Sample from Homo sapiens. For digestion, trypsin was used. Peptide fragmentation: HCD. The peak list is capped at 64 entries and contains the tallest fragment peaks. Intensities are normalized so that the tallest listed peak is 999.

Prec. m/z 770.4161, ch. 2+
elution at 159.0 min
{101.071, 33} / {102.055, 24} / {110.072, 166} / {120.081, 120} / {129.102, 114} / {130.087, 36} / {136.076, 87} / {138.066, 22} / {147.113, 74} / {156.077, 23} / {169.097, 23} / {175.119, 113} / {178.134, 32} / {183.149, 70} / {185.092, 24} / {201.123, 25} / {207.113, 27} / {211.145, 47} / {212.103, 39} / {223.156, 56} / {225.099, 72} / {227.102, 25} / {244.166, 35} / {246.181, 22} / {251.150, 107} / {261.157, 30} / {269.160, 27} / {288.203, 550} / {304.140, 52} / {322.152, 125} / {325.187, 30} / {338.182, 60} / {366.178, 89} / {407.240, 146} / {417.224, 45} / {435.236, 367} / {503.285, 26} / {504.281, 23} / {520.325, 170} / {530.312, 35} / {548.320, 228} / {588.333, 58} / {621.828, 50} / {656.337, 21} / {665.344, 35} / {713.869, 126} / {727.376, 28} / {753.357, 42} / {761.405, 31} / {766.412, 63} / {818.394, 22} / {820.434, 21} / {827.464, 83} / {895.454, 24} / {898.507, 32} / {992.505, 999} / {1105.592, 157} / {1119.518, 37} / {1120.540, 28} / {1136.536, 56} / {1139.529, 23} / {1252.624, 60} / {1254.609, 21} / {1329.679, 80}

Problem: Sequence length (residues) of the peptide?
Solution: Residues: 13.

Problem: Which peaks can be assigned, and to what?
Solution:
mz,ion
175.119,y1
288.203,y2
504.281,y4
766.412,y6
895.454,y7
992.505,y8
1105.592,y9
621.828,y10 2+
1329.679,y11
665.344,y11 2+
713.869,y12 2+
211.145,b2
435.236,b4
548.320,b5
1252.624,b11
656.337,y11-H2O 2+
417.224,b4-H2O
530.312,b5-H2O
183.149,a2
407.240,a4
520.325,a5
761.405,precursor-H2O 2+
185.092,internal PS
201.123,internal VT
223.156,internal HL-CO
225.099,internal SH
227.102,internal PE
251.150,internal HL
304.140,internal PSH-H2O
322.152,internal PSH
338.182,internal SHL
102.055,Imm-E
110.072,Imm-H
136.076,Imm-Y

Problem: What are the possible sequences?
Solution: IPSHLPEYVTDLR
Conf.: very high

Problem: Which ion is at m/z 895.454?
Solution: Ion: y7. m/z: 895.454. Corresponds to the last 7 residues (EYVTDLR), charge 1+.

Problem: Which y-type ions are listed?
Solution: y1, y2, y4, y6, y7, y8, y9, y10, y11 and y12.